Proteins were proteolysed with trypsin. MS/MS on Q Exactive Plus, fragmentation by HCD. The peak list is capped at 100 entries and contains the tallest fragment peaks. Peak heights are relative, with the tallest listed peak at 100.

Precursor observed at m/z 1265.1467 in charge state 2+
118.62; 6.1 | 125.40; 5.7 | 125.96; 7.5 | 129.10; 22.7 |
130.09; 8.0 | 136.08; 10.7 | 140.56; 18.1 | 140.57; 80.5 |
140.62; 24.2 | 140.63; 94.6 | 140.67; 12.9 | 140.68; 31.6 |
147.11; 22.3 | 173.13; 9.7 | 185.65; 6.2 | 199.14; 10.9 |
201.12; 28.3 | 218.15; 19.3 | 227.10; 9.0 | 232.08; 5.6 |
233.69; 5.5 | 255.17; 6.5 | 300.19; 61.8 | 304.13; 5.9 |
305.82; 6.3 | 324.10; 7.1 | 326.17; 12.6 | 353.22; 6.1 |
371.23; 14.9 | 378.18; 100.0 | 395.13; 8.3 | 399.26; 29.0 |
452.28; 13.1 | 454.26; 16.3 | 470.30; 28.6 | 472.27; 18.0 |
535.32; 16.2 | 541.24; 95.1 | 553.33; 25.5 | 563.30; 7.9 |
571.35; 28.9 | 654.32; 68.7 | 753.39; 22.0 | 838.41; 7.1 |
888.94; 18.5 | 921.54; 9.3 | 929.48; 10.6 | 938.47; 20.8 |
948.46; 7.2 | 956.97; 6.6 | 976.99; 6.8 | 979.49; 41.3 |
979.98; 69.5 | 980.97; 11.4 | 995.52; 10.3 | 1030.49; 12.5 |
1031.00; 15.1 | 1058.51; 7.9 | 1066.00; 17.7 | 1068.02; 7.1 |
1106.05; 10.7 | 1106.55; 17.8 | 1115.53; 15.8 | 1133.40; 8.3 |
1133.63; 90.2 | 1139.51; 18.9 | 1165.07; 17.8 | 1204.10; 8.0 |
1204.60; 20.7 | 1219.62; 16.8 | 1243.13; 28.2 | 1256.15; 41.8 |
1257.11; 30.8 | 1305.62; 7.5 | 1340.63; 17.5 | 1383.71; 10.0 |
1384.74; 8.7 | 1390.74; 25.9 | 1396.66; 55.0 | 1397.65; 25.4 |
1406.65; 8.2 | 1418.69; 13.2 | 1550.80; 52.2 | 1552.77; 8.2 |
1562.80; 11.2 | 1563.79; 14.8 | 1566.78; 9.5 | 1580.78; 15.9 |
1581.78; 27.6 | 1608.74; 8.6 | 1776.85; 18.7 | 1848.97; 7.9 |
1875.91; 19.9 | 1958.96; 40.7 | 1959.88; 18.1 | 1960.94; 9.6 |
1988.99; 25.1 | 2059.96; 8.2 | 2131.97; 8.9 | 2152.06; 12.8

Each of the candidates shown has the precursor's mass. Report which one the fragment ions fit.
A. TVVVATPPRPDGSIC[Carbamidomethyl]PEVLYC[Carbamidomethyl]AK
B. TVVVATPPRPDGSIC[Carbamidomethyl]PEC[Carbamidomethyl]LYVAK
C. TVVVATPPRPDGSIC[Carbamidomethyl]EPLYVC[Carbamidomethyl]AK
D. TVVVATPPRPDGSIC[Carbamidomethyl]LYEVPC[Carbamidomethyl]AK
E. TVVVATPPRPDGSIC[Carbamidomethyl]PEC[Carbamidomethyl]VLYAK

Result: A, TVVVATPPRPDGSIC[Carbamidomethyl]PEVLYC[Carbamidomethyl]AK. Looking at matched b and y ions, we get 27 for A, 23 for B, 24 for C, 22 for D and 23 for E.

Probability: 99%
Annotated peaks:
147.11	y1
218.15	y2
378.18	y3
541.24	y4
654.32	y5
753.39	y6
979.49	y8
1139.51	y9
1396.66	y12
1608.74	y14
1958.96	y17
979.98	y17 2+
2059.96	y18
1030.49	y18 2+
1066.00	y19 2+
1115.53	y20 2+
1165.07	y21 2+
201.12	b2
300.19	b3
399.26	b4
470.30	b5
571.35	b6
921.54	b9
1133.63	b11
1550.80	b15
888.94	b17 2+
938.47	b18 2+
129.10	y1-H2O
130.09	y1-NH3
1106.55	y20-H2O 2+
452.28	b5-H2O
553.33	b6-H2O
929.48	b18-H2O 2+
173.13	a2
1256.15	parent-H2O 2+
199.14	internal-VV
227.10	internal-PE
232.08	internal-C[Carbamidomethyl]A
324.10	internal-YC[Carbamidomethyl]
326.17	internal-PEV
371.23	internal-VVAT
395.13	internal-YC[Carbamidomethyl]A
136.08	imm. Y